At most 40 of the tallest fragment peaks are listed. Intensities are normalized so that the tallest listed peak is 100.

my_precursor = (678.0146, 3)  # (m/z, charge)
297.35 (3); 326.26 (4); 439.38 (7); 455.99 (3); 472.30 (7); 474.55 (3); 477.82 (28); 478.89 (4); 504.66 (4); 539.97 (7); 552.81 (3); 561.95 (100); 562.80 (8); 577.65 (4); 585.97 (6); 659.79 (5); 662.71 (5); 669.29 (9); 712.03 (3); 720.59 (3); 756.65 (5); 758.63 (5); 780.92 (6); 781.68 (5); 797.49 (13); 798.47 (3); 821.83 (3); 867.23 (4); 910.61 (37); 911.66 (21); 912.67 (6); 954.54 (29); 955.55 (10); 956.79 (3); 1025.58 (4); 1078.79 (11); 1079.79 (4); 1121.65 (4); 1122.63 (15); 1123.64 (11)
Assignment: KETLPLDIPAPYTAMDEK, 0.90
Molecular formula: C91H146N20O30S
Theoretical neutral mass: 2031.0234 Da
Error: -0.7 ppm
Intensity explained: 76%
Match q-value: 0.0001
From protein: Uncharacterized protein (Tb07.22O10.790, Q57XL2)
Protein positions: 222-239
Species: Trypanosoma brucei
Neutral mass: 2031.022 Da
Stretches of unproven order: K1-L4, P5-D7, P11-T13, A14-K18
Marked peaks: y5^2 (297.35); b8^2 (455.99); b4 (472.30); y8^2 (477.82); b10^2 (539.97); y10-18^2 (552.81); y10^2 (561.95); b13^2 (720.59); y14^2 (780.92); b7 (797.49); b7 iso1 (798.47); b8 (910.61); b8 iso1 (911.66); y8 (954.54); y8 iso1 (955.55); y9 (1025.58); b10 (1078.79); b10 iso1 (1079.79); y10 (1122.63); y10 iso1 (1123.64)

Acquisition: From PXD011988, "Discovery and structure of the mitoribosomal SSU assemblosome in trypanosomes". This sample is of Trypanosoma brucei brucei TREU927 origin. Recorded for this sample: strain: TREU927; material: affinity-purified mitoribosomal small subunit assembly intermediate. Proteolysis was carried out with trypsin. Spectra from LTQ Orbitrap Elite. MS2 resolution: low (0.5 m/z tolerance).